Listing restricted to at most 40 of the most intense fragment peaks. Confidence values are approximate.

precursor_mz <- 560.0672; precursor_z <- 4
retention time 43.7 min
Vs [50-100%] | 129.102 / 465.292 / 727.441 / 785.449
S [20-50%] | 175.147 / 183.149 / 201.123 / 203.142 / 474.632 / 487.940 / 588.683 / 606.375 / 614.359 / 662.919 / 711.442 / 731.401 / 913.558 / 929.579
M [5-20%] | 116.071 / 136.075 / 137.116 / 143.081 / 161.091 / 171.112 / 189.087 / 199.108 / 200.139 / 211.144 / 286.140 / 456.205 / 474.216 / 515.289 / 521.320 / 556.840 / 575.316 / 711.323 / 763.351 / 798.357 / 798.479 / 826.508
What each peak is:
| m/z | ion |
|---|---|
| 171.112 | a2 |
| 199.108 | b2 |
| 286.140 | PTS internal |
| 456.205 | b5-H2O |
| 474.216 | b5 |
| 474.632 | y13+++ |
| 521.320 | y9++ |
| 556.840 | y10++ |
| 575.316 | y5 |
| 588.683 | y17+++ |
| 606.375 | y11++ |
| 662.919 | y12++ |
| 711.323 | b8-H2O |
| 711.442 | y13++ |
| 785.449 | y7 |
| 798.357 | b9-H2O |
| 798.479 | y15++ |
| 913.558 | y8 |
Call: TPTSSPASSPLVAKKPLTTTPR - near certain, 99%
Mods: none
Calculated mass: 2236.2427 Da
Backbone bonds with an ion: 11 of 21
Source protein: Ribosomal RNA processing protein 1 homolog B (RRP1B, Q14684)
Observed mass: 2236.240 Da
Order not fixed by the main ion series: T1-P2, T3-S5, P6-A7, P16-L17, T18-R22

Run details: This one is from Homo sapiens. The sample: material: UPS1 protein standard spike-in; dose: 600 fmol UPS1; method: Q Exactive shotgun LC-MS/MS. Digestion: trypsin. Fragmentation was carried out by HCD.